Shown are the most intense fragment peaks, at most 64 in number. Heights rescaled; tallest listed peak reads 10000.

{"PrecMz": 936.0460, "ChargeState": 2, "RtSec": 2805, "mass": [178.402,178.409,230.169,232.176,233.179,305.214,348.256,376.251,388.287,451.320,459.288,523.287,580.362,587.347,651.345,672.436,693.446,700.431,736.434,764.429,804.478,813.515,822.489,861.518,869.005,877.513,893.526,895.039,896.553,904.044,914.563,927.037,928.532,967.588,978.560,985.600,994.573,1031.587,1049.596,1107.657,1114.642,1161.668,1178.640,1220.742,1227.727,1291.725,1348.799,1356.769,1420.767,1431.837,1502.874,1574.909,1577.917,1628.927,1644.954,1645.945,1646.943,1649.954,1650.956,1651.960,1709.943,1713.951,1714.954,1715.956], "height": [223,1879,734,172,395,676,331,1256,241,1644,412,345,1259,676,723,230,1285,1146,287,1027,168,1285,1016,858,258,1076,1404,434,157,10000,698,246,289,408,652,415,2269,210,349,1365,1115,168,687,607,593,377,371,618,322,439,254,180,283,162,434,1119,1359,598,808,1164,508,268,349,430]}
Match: [+304.2071]-AM[+15.9949]QLLTAEIEK[+304.2071], probability 99%
Mods: a TMTpro tag on the N-terminus, oxidation on M2 and a TMTpro tag on K11
Elemental formula: C70[13C]14H145N15[15N]4O25S
Monoisotopic mass: 1870.0731 Da
Error: +2.3 ppm
Share of listed intensity explained: 72%
Bonds covered: 10 of 10
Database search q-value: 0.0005
Taxon: Homo sapiens
Interpreted peaks:
prec-CH4SO 2+	904.044
y6	994.573
y1	451.320
y5	893.526
y7	1107.657
y3	693.446
b5-CH4SO	813.515
y2	580.362
b1	376.251
b4-CH4SO	700.431
b8-CH4SO	1114.642
b5	877.513
b4	764.429
y4	822.489
b3	651.345
b6-CH4SO	914.563
b8	1178.640
cleaved tag	305.214
b3-CH4SO	587.347
b6	978.560
b10-CH4SO	1356.769
y8	1220.742
b9-CH4SO	1227.727
y10-CH4SO	1431.837
b7-CH4SO	985.600
b2-CH4SO	459.288
b9	1291.725
y9	1348.799
b7	1049.596
b2	523.287
a1	348.256
b10	1420.767
a4	736.434
prec-H2O 2+	927.037
b7-H2O	1031.587
y4-H2O	804.478

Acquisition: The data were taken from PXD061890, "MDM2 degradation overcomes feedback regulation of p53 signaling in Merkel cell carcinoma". The sample comes from Homo sapiens. The proteins had been digested by trypsin. Run on Orbitrap Fusion Lumos, fragmented with HCD.